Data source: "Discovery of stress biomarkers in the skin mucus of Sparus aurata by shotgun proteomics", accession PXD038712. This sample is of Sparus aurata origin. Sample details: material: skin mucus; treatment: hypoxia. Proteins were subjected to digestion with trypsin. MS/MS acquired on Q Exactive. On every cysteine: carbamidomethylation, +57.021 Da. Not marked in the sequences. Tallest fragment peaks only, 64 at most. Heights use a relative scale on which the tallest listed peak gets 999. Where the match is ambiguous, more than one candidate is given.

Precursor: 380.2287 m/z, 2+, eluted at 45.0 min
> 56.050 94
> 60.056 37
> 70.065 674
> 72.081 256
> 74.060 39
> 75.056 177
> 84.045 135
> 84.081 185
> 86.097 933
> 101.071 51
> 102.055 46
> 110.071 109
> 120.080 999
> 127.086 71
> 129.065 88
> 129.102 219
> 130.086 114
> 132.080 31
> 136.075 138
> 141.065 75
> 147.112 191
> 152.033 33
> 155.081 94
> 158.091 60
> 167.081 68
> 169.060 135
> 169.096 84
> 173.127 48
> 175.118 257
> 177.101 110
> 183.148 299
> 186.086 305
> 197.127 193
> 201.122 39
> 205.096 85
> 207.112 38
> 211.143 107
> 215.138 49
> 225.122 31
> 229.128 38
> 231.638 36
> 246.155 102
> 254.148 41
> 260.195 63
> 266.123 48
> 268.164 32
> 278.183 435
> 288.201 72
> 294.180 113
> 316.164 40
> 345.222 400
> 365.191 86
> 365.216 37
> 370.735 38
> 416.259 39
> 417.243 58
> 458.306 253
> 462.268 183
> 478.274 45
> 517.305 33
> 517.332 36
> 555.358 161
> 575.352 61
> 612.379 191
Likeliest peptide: FGPIVAR
Probability: 99%
Mods: none
Formula: C36H58N10O8
Theoretical neutral mass: 758.4439 Da
Share of listed intensity explained: 60%
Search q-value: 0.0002
Organism: Sparus aurata
Order not shown by the fragments: none
Fragment annotation: {"120.080": "F immonium", "86.097": "L/I immonium", "70.065": "P immonium", "278.183": "y5++", "345.222": "y3", "183.148": "internal PI-CO", "175.118": "y1", "72.081": "V immonium", "458.306": "y4", "612.379": "y6", "555.358": "y5", "177.101": "a2", "211.143": "internal PI", "246.155": "y2", "155.081": "internal GP", "205.096": "b2", "127.086": "internal GP-CO", "158.091": "y1-NH3", "229.128": "y2-NH3", "268.164": "internal GPI"}